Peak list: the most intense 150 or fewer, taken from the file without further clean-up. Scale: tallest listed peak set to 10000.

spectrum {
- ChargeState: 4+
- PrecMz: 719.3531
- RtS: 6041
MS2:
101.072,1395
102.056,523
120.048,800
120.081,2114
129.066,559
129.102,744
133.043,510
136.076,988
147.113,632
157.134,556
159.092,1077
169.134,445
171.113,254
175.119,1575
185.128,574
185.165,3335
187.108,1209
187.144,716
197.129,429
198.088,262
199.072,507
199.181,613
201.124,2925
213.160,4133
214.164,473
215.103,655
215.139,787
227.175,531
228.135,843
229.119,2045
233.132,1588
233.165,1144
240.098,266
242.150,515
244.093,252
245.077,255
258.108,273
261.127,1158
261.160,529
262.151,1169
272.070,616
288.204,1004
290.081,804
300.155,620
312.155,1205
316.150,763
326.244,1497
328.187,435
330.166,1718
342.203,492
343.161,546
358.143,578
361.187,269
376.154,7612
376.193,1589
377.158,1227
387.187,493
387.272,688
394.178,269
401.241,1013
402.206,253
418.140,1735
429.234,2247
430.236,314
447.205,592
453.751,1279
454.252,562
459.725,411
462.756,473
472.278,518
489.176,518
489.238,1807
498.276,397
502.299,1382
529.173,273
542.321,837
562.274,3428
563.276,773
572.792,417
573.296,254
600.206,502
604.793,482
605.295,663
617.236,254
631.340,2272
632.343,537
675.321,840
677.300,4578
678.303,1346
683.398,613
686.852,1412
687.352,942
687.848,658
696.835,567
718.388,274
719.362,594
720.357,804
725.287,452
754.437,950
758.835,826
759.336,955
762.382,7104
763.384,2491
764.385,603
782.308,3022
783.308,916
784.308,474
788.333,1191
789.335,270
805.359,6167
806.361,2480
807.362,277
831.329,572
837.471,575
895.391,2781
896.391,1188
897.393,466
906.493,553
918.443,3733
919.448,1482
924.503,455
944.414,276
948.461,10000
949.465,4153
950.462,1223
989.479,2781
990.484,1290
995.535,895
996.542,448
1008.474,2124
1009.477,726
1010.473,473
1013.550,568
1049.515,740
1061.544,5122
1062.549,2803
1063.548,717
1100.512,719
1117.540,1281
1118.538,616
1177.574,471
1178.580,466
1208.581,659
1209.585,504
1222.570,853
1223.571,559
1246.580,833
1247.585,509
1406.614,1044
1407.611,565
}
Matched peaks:
y1+	175.119
y2+	262.151
y3+	376.193
y4+	562.274
y5+	677.300
y6+	805.359
y7+	918.443
y7++	459.725
y8+	989.479
y9+	1117.540
y10+	1246.580
y11+	1406.614
b2+	213.160
b3+	326.244
b6+	683.398
b7+	754.437
b10+	1013.550
y6-NH3+	788.333
y6-H2O++	394.178
y9-NH3+	1100.512
y12-H2O++	758.835
b8-H2O+	837.471
b9-H2O+	924.503
b10-H2O+	995.535
a2+	185.165
ALD internal	300.155
LDV internal	328.187
ILD internal	342.203
DVQ internal	343.161
SALD internal	387.187
QC[Carbamidomethyl]E internal	418.140
C[Carbamidomethyl]EQA internal	489.176
imm(Q)	101.072
imm(E)	102.056
imm(C(cam))	133.043
imm(W)	159.092
b2+ M+1	214.164
y4+ M+1	563.276
y5+ M+1	678.303
y12-H2O++ M+1	759.336
y6-NH3+ M+1	789.335
y7+ M+1	919.448
y8+ M+1	990.484
b10-H2O+ M+1	996.542
y9+ M+1	1118.538
y10+ M+1	1247.585
y11+ M+1	1407.611
Best hit: VLILDEATSALDVQC[Carbamidomethyl]EQALQDWNSR, probability 99%
Chemical formula: C122H196N34O44S
Calculated monoisotopic mass: 2873.3865 Da
Bonds covered: 16 of 24
Taxon: Homo sapiens
Order taken from the database: V1-L2, L4-E6, T8-A10, L11-Q14
Apparently also in the isolation window: DLM[Oxidation]LWMEDVIR, charge 2, m/z 718.85; its peaks: b2+ 229.119, y2+ 288.204, b3+ 376.154, y3+ 387.272, b4+ 489.238, y4+ 502.299, y5+ 631.340, b5+ 675.321, y6+ 762.382, b6+ 806.361, y7+ 948.461, y8+ 1061.544, y9+ 1208.581

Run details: Organism: Homo sapiens. Conditions of this sample: material: kidney tissue; method: LC-MS/MS, Q Exactive HF. Protein cleavage by trypsin. Which fragmentation method? HCD.